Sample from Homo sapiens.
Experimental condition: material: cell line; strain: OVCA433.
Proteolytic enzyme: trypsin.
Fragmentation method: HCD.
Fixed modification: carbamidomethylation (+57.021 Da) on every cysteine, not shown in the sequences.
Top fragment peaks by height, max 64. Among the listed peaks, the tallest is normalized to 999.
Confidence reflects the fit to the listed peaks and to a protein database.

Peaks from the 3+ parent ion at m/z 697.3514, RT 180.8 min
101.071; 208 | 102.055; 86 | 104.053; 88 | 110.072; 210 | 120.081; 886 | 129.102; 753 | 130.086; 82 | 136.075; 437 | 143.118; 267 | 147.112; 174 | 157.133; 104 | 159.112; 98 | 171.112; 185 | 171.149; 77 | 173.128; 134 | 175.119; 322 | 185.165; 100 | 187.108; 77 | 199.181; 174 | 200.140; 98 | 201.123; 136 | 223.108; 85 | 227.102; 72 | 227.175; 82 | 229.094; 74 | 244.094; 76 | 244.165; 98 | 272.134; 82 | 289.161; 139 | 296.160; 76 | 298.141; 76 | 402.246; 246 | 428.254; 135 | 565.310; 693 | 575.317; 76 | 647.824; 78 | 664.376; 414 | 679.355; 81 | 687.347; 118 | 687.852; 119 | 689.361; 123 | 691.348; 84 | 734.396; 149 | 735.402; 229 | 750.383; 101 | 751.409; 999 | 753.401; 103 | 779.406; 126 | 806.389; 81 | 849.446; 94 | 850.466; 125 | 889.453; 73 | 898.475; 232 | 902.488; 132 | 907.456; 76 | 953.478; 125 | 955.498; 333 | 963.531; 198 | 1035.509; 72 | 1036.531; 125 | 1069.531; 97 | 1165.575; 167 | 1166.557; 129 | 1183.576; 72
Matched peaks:
imm(Q): 101.071
imm(E): 102.055
imm(F): 120.081
imm(Y): 136.075
a2: 143.118
SV-CO internal: 159.112
b2: 171.112
y1: 175.119
SV internal: 187.108
AK internal: 200.140
NN internal: 229.094
y2-NH3: 272.134
y2: 289.161
y3: 402.246
b4: 428.254
y4: 565.310
b5: 575.317
y5: 664.376
p-H2O^3: 691.348
y6: 751.409
b7: 779.406
b8-H2O: 889.453
y7: 898.475
b8: 907.456
y8: 955.498
y9: 1069.531
y10-H2O: 1165.575
y10-NH3: 1166.557
y10: 1183.576
Peptide: VAKEFGFQNNGFSVYINR [confident, 99%]
Modifications: none | Formula: C96H140N26O27 | Precursor mass error: -2.7 ppm | Intensity explained: 60% | Species: Homo sapiens | Measured neutral mass: 2089.032 Da | Residues the ladder does not order: V1-A2, K3-E4, G6-F7